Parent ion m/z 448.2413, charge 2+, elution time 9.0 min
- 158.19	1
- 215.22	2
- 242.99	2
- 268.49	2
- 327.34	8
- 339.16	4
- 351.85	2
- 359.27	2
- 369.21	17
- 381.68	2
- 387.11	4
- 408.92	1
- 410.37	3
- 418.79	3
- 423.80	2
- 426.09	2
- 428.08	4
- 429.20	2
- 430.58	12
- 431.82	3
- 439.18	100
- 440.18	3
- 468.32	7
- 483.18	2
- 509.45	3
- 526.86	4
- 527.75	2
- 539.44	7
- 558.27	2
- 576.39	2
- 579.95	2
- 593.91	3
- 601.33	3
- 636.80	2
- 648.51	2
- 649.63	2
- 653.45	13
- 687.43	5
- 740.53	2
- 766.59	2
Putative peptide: EINAVGHR
Est. probability: 99%
PTMs: none
Molecular formula: C37H62N14O12
Calculated monoisotopic mass: 894.4672 Da
Mass error: +1.0 ppm
Bond coverage: 4 of 7
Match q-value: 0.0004
Protein: Acetate kinase (ackA, A0A136WBA6)
Location: 84-91
Protein's organism: Anaerotignum neopropionicum
Measured neutral mass: 894.468 Da
Assignments:
y6^2	327.34
b3-18	339.16
y3	369.21
b4-18	410.37
b4	428.08
b4+i	429.20
precursor-18^2	439.18
y4	468.32
b5-18	509.45
y5	539.44
y6	653.45

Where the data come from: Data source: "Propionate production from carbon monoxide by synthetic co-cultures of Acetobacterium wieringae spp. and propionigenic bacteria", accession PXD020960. Organisms in this study: Acetobacterium wieringae and Anaerotignum neopropionicum DSM 3847. Cell pellets lysed in SDS buffer with sonication; 60 µg protein run shortly on SDS-PAGE, lane cut into four slices, reduced, alkylated, in-gel trypsin digested, C18 cleanup; nanoLC C18 reversed phase, LTQ-Orbitrap XL positive mode, data-dependent CID MS/MS, label-free quantitation. Sample details: strain: Acetobacterium wieringae strain JM + Anaerotignum neopropionicum DSM 3847; material: cell pellet; treatment: carbon monoxide with 20 mM acetate; medium: basal medium with 1 mM formate, 0.1 g/L yeast extract, 20 mM acetate, CO/N2/CO2 (50:30:20) headspace; time: day 4; extract: SDS lysate, in-gel trypsin digest; fraction: gel slice 2. Protease: trypsin. Ion dissociation was performed by CID. Low-resolution MS/MS; allow 0.5 m/z on fragment masses.